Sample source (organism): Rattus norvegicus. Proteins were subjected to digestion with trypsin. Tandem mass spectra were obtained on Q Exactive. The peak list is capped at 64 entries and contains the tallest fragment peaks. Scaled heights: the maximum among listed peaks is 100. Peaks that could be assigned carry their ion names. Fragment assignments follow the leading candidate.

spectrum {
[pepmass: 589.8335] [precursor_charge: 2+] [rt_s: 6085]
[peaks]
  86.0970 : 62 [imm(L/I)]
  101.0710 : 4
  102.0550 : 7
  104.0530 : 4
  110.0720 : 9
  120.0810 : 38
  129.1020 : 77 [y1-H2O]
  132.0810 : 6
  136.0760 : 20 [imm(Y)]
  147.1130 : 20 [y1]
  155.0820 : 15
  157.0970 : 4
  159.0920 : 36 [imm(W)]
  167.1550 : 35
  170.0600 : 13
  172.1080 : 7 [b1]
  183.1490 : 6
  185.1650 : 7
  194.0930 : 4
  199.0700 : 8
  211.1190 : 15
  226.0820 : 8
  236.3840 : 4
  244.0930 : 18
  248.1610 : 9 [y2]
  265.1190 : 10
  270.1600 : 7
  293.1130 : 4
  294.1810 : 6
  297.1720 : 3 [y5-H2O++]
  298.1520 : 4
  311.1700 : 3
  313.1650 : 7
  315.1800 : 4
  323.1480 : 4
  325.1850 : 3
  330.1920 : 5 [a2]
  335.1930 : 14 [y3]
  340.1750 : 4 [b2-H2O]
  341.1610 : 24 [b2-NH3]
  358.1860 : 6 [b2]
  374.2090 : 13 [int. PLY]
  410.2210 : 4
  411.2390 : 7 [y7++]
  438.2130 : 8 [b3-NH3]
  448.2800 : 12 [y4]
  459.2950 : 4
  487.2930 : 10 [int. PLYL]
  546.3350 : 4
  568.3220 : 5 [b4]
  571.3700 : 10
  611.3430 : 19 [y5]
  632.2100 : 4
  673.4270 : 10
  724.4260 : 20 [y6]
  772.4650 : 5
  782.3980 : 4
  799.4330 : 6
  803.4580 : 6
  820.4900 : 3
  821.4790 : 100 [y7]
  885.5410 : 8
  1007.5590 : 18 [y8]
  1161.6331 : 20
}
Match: [+43.0058]-KWPLYLSTK
Match probability: 90%
Close rivals: none found
Modified residues: carbamylation on the N-terminus
Molecular formula: C57H87N13O14
Calculated mass: 1177.6495 Da
Error: +2.5 ppm
Source protein: Isocitrate dehydrogenase [NADP], mitochondrial (Idh2, P56574)
Taxon: Rattus norvegicus
Precursor neutral mass: 1177.652 Da
Order taken from the database: none